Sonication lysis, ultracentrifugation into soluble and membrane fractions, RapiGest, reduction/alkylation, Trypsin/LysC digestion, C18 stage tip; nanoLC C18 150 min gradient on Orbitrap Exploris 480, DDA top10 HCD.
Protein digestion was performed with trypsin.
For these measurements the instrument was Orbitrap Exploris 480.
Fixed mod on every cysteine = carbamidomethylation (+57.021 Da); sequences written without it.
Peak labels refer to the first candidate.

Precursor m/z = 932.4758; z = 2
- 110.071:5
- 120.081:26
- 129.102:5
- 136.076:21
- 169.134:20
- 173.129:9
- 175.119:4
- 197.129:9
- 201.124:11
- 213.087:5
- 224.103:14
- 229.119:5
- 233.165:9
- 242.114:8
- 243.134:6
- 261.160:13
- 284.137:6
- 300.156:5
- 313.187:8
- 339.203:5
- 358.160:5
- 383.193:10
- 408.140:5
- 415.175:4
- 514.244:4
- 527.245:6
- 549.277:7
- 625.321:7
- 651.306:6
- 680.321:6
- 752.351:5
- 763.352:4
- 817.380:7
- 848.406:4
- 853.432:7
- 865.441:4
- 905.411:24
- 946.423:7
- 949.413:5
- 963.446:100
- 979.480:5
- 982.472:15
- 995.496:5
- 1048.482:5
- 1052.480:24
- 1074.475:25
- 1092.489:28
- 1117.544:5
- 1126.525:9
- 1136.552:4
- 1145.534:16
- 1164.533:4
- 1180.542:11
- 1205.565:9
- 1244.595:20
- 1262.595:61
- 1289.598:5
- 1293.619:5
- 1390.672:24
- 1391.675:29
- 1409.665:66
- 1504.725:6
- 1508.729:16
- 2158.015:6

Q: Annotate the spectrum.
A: 120.081 Imm-F; 175.119 y1+; 233.165 a2+; 261.160 b2+; 905.411 y8+; 1052.480 y9+; 1180.542 y10+; 1293.619 y11+; 1390.672 y12+; 1391.675 y12+ iso1; 1504.725 y13+

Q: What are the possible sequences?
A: IFVNPLQFGPNEDFAR [0.99]

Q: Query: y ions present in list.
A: y1, y8, y9, y10, y11, y12 and y13.

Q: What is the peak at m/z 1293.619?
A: That peak, m/z 1293.619, is y11+: the last 11 residues (LQFGPNEDFAR), charge 1+.

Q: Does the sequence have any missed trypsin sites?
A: The peptide contains none.